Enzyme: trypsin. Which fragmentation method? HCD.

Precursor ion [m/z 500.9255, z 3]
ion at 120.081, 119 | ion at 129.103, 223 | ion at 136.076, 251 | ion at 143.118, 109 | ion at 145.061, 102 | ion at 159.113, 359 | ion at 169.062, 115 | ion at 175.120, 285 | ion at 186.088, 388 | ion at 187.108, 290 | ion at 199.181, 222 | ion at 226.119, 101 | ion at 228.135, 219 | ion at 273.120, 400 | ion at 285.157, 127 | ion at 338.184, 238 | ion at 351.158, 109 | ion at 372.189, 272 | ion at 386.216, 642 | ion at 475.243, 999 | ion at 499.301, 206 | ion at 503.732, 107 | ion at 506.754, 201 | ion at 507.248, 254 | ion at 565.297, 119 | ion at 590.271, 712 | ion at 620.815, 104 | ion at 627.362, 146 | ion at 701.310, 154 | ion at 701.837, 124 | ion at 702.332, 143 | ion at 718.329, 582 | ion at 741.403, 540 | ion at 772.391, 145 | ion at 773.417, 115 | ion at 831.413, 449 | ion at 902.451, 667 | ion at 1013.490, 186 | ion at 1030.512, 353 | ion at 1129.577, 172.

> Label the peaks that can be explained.
y1+ +R (175.12), y2+ +Y (338.18), y3+ +H (475.24), y4+ +N(deam) (590.27), y5+ +Q (718.33), y6+ +L (831.41), y7+ +A (902.45), y8+ +Q (1030.51), y9+ +V (1129.58), y9++ (565.30), b2+ +VS (187.11), b4+ +GQ (372.19), y5-NH3++ (351.16), y8-NH3+ (1013.49), y8-NH3++ (507.25), y10-NH3++ (620.82), b3-H2O+ (226.12), a2+ (159.11), internal SG (145.06), internal GQ (186.09), internal QV (228.14), internal SGQ (273.12), internal GQV (285.16), Y immonium (136.08)

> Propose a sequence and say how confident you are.
VSGQVQALQN(deam)HYR
Match confidence: confident, 99%

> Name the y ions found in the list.
y1, y2, y3, y4, y5, y6, y7, y8 and y9.

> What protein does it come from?
DNA-directed RNA polymerase, mitochondrial (POLRMT, O00411), residues 519 to 531.

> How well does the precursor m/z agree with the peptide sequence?
The theoretical value, m/z 500.9233, yields a relative error of +4.4 ppm.